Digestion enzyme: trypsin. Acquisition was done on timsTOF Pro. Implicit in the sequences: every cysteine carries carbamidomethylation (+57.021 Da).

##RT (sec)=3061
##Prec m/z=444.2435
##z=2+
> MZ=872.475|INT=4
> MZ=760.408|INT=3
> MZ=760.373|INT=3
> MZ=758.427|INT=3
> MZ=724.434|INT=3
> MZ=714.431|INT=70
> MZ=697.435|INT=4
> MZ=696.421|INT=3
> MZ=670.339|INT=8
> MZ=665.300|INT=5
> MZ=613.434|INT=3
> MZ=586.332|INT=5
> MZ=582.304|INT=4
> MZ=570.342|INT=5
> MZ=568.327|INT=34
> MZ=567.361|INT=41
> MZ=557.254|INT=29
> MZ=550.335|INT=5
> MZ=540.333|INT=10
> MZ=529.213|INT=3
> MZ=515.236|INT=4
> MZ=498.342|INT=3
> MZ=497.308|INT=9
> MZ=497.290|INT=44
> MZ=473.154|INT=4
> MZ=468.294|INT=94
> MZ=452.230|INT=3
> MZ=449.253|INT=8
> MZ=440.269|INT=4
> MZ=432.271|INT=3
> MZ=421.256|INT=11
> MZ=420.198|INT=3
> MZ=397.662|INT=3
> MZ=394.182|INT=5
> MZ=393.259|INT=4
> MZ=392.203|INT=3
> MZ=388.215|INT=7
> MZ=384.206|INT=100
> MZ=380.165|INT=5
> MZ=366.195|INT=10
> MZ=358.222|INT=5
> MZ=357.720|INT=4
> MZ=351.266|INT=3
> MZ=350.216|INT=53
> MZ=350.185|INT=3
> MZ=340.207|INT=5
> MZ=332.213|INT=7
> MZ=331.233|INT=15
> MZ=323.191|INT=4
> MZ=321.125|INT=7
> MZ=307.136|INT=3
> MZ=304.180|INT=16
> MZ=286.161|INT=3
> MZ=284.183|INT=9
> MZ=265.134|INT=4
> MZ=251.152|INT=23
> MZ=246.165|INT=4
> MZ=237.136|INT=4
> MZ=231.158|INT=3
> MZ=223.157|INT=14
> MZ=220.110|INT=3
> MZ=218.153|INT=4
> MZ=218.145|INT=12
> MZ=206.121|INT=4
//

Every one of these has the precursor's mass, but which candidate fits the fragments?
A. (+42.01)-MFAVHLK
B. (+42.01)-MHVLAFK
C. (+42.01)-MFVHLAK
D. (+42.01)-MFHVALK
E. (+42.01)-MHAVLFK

Choose C, (+42.01)-MFVHLAK.

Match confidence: 98%
Ions assigned: y2 at 218.153; y5^2 at 284.183; b2 at 321.125; y3 at 331.233; y6^2 at 357.720; int FVH at 384.206; a3 at 392.203; b3 at 420.198; int VHLA at 421.256; y4 at 468.294; int FVHL at 497.290; y5-NH3 at 550.335; b4 at 557.254; y5 at 567.361; b5 at 670.339; y6 at 714.431